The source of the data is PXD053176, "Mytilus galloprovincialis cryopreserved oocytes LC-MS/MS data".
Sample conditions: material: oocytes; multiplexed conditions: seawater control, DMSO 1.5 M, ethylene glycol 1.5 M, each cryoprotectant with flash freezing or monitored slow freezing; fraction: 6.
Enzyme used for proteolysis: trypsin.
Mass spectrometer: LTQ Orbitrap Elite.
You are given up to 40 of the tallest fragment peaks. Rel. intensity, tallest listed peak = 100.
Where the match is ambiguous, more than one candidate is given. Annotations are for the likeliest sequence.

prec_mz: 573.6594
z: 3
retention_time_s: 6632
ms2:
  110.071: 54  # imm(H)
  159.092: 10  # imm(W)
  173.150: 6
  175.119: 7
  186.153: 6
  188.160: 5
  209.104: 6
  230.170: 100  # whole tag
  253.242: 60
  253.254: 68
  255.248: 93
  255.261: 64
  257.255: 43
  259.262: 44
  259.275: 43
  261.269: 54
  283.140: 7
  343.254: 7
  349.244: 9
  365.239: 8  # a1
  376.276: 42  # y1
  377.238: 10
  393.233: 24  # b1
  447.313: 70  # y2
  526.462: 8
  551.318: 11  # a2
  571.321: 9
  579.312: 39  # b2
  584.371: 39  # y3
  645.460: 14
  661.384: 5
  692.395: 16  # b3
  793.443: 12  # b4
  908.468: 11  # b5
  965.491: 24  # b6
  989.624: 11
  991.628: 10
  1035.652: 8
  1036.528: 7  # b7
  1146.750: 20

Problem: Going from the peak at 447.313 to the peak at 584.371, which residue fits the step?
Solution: Spacing 137.058 -> histidine (H), residue mass 137.059.

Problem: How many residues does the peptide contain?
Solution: The peptide is 11 residues long.

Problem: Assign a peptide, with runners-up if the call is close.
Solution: (tmt)-YWITN(deam)GAVHAK(tmt) - 98%

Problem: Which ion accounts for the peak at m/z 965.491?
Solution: The identity of the m/z 965.491 peak is b6: the first 6 residues (YWITNG), charge 1+.

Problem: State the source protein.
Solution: Acyl-coenzyme A oxidase (MGAL_10B014494, A0A8B6F498), residues 221 to 231.

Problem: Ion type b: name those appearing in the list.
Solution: b1, b2, b3, b4, b5, b6 and b7.

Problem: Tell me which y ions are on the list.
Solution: y1, y2 and y3.